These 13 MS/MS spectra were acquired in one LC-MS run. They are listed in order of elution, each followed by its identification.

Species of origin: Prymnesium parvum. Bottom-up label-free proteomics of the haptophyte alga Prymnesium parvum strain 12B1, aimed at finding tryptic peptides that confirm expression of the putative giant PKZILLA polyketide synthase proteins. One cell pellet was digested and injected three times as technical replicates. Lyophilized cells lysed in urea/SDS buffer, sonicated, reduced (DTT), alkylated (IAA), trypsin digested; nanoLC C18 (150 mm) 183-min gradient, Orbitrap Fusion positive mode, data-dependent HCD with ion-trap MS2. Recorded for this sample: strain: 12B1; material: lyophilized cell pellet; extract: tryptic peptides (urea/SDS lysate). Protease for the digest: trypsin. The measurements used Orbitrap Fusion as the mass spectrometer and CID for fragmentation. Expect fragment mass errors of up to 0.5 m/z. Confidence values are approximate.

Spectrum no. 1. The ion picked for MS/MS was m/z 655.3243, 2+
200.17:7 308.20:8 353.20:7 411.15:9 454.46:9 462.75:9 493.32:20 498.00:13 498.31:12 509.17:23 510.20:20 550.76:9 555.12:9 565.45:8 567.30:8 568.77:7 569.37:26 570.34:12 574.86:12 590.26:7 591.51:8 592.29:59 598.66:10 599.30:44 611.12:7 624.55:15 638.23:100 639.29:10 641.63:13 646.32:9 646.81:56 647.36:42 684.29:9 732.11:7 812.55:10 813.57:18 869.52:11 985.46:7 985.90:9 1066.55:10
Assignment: LPDGDKDASHVR
Match probability: 0.99
Labelled peaks:
- 411.15: y3+
- 569.37: y5+
- 684.29: y6+
- 308.20: b3-H2O+
- 498.31: y4+ or b5+
- 812.55: y7+ or b8+
- 646.81: precursor-H2O++
- 570.34: y5+ isotope

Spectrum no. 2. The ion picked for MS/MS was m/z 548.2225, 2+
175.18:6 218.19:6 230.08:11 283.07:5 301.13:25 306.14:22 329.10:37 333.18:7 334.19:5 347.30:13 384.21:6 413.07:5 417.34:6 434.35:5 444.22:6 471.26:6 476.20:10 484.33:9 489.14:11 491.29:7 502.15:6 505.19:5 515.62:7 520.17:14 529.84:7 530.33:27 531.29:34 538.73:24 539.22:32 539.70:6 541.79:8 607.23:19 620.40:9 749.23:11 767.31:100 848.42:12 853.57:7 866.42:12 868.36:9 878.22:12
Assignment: GGDVC[Carbamidomethyl]MEEAK
Match probability: 0.99
Labelled peaks:
- 218.19: y2+
- 347.30: y3+
- 476.20: y4+
- 607.23: y5+
- 767.31: y6+
- 384.21: y6++
- 866.42: y7+
- 491.29: y8++
- 520.17: y9++
- 230.08: b3+
- 329.10: b4+
- 489.14: b5+
- 749.23: b7+
- 878.22: b8+
- 848.42: y7-H2O+
- 471.26: b5-H2O+
- 301.13: a4+
- 539.22: precursor-H2O++

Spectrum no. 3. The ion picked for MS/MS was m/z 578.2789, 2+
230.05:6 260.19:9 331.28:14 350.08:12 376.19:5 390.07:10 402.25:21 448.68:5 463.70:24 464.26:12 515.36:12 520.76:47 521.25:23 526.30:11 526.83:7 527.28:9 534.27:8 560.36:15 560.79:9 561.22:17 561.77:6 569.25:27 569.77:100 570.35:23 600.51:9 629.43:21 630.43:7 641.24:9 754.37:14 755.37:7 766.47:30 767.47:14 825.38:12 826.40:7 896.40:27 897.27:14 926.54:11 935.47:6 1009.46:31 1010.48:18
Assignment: DNC[Carbamidomethyl]HNIAAIK
Match probability: 0.99
Labelled peaks:
- 260.19: y2+
- 331.28: y3+
- 402.25: y4+
- 515.36: y5+
- 629.43: y6+
- 766.47: y7+
- 926.54: y8+
- 463.70: y8++
- 520.76: y9++
- 230.05: b2+
- 390.07: b3+
- 641.24: b5+
- 754.37: b6+
- 825.38: b7+
- 896.40: b8+
- 448.68: b8++
- 1009.46: b9+
- 569.77: precursor-H2O++
- 630.43: y6+ isotope
- 755.37: b6+ isotope
- 767.47: y7+ isotope
- 826.40: b7+ isotope
- 897.27: b8+ isotope
- 1010.48: b9+ isotope

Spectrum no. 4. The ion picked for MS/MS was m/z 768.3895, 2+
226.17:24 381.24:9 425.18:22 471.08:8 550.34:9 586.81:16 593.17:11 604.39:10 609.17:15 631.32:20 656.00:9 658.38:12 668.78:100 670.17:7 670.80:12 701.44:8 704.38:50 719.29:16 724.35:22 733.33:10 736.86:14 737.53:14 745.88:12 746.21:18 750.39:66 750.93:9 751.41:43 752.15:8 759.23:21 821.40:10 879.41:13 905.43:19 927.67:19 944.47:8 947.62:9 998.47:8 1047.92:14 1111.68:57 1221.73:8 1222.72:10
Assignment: GAAPQPSPAQPVGGSSK
Match probability: 0.90
Labelled peaks:
- 631.32: y7+
- 927.67: y10+
- 1111.68: y12+
- 668.78: y14++
- 704.38: y15++
- 425.18: b5+
- 609.17: b7+
- 905.43: b10+
- 1221.73: y13-H2O+

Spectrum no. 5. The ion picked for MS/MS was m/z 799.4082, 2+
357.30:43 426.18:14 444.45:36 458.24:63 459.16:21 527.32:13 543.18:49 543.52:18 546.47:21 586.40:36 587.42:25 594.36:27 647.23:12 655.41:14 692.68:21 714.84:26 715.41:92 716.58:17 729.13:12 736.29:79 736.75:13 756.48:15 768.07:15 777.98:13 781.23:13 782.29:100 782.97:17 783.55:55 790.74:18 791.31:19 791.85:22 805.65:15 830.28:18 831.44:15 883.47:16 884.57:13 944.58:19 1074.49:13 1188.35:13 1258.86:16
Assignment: AVVAANELDEKPGER
Match probability: 0.90
Labelled peaks:
- 458.24: y4+
- 586.40: y5+
- 715.41: y6+
- 830.28: y7+
- 714.84: y13++
- 655.41: b7+
- 883.47: b9+
- 790.74: precursor-H2O++
- 459.16: y4+ isotope
- 716.58: y6+ isotope

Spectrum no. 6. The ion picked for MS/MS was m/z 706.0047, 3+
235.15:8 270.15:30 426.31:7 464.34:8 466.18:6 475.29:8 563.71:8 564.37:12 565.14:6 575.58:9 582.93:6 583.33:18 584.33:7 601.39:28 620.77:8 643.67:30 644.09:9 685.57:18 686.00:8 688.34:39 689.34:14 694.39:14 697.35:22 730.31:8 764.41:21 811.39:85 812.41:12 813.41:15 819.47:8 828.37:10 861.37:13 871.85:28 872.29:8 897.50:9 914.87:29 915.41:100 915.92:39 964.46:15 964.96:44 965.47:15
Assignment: TSVSSQDLEELHASSAGAQAK
Match probability: 0.90
Labelled peaks:
- 464.34: y10++
- 828.37: y16++
- 871.85: y17++
- 915.41: y18++
- 964.96: y19++
- 643.67: y19+++
- 697.35: y14-H2O++
- 270.15: b3-H2O+
- 688.34: b7-NH3+
- 689.34: b7-NH3+ isotope

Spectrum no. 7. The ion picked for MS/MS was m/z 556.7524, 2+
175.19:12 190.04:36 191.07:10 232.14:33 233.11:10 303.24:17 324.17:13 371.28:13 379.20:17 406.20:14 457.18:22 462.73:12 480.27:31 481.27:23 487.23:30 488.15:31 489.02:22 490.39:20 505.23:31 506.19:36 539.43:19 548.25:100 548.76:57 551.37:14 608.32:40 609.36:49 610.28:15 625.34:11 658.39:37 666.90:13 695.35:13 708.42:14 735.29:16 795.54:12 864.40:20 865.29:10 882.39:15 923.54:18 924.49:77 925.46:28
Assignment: [Acetyl]-M[Oxidation]ESVQTFGR
Match probability: 0.99
Labelled peaks:
- 175.19: y1+
- 232.14: y2+
- 379.20: y3+
- 480.27: y4+
- 608.32: y5+
- 923.54: y8+
- 462.73: y8++
- 190.04: b1+
- 406.20: b3+
- 505.23: b4+
- 487.23: b4-H2O+
- 864.40: b7-NH3+
- 548.25: precursor-H2O++
- 865.29: b7-NH3+ isotope

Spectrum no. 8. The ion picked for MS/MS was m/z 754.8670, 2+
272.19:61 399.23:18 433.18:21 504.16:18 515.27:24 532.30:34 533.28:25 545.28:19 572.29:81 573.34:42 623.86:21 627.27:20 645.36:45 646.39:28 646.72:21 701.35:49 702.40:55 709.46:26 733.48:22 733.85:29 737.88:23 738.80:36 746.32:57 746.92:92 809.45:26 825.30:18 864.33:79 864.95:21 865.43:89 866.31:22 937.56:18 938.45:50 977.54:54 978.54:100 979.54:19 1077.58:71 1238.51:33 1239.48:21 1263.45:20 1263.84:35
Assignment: FVGEVLYEGNEPR
Match probability: 0.99
Labelled peaks:
- 272.19: y2+
- 515.27: y4+
- 572.29: y5+
- 701.35: y6+
- 864.33: y7+
- 977.54: y8+
- 433.18: b4+
- 532.30: b5+
- 645.36: b6+
- 937.56: b8+
- 627.27: b6-H2O+
- 746.32: precursor-H2O++

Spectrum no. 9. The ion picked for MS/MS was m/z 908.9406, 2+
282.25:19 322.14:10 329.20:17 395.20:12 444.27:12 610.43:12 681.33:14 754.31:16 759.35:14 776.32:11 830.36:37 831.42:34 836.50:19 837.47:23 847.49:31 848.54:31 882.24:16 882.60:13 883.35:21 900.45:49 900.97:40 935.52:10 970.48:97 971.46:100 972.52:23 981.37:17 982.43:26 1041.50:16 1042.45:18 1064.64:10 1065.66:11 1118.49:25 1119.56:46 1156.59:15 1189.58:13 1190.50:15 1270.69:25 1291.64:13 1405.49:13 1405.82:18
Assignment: SYALLNNAPGSDAVDGPR
Match probability: 0.90
Labelled peaks:
- 329.20: y3+
- 444.27: y4+
- 970.48: y10+
- 1041.50: y11+
- 322.14: b3+
- 776.32: b7+
- 847.49: b8+
- 759.35: b7-NH3+
- 830.36: b8-NH3+

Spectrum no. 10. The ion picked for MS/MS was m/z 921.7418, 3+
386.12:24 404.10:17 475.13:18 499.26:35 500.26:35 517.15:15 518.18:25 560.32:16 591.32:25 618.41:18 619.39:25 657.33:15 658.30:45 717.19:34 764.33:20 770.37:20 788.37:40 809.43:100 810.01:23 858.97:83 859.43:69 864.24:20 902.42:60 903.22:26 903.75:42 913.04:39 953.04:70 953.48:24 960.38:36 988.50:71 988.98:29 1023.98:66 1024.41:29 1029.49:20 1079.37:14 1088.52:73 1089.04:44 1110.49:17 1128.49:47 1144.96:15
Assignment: TDEEIEAATSVPM[Oxidation]SELRDPEADDAR
Match probability: 0.90
Labelled peaks:
- 809.43: y14++
- 858.97: y15++
- 902.42: y16++
- 953.04: y17++
- 988.50: y18++
- 1023.98: y19++
- 1088.52: y20++
- 475.13: b4+
- 717.19: b6+
- 788.37: b7+
- 960.38: b9+
- 770.37: b7-H2O+
- 1029.49: b10-H2O+
- 1128.49: b11-H2O+
- 560.32: a5+
- 1144.96: y21++ or b21++

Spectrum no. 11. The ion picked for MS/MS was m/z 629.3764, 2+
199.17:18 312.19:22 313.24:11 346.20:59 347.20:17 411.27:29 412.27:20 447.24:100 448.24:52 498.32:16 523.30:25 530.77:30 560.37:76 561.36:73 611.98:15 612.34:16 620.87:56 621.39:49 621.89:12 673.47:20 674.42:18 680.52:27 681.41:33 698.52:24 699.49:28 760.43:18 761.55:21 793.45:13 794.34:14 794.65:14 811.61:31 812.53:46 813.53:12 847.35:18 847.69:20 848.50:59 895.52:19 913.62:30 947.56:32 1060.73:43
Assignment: VVLVSSILTNGR
Match probability: 0.99
Labelled peaks:
- 346.20: y3+
- 447.24: y4+
- 560.37: y5+
- 673.47: y6+
- 760.43: y7+
- 199.17: b2+
- 312.19: b3+
- 411.27: b4+
- 498.32: b5+
- 698.52: b7+
- 811.61: b8+
- 680.52: b7-H2O+

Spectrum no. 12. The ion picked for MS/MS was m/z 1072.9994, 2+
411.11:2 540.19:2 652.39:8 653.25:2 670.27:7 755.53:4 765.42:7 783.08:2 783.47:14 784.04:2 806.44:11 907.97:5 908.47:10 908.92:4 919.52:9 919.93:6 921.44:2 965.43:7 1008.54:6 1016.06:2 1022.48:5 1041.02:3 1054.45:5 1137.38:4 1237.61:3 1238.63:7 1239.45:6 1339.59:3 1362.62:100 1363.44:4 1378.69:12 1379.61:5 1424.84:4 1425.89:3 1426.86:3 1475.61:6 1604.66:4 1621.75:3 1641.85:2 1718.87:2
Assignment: EGLIQEIPQDTDPEEFER
Match probability: 0.90
Labelled peaks:
- 806.44: y6+
- 921.44: y7+
- 1022.48: y8+
- 1137.38: y9+
- 1362.62: y11+
- 1475.61: y12+
- 1604.66: y13+
- 670.27: b6+
- 783.47: b7+
- 1008.54: b9+
- 1339.59: b12+
- 652.39: b6-H2O+
- 765.42: b7-H2O+
- 755.53: a7+
- 1363.44: y11+ isotope

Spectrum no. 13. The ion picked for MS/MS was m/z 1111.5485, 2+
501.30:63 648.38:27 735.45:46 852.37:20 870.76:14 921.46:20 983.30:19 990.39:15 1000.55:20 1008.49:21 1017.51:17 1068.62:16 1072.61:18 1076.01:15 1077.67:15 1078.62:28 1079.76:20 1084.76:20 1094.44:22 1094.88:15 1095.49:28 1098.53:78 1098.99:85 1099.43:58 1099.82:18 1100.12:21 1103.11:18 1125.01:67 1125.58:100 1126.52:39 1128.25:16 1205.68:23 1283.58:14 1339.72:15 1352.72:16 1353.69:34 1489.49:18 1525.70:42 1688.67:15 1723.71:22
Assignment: AWAVGGGGTIFQSTNGGQTWVK
Match probability: 0.90
Labelled peaks:
- 990.39: y9+
- 1077.67: y10+
- 1205.68: y11+
- 1352.72: y12+
- 983.30: y20++
- 1076.01: y21++
- 1017.51: b11+
- 852.37: b10-H2O+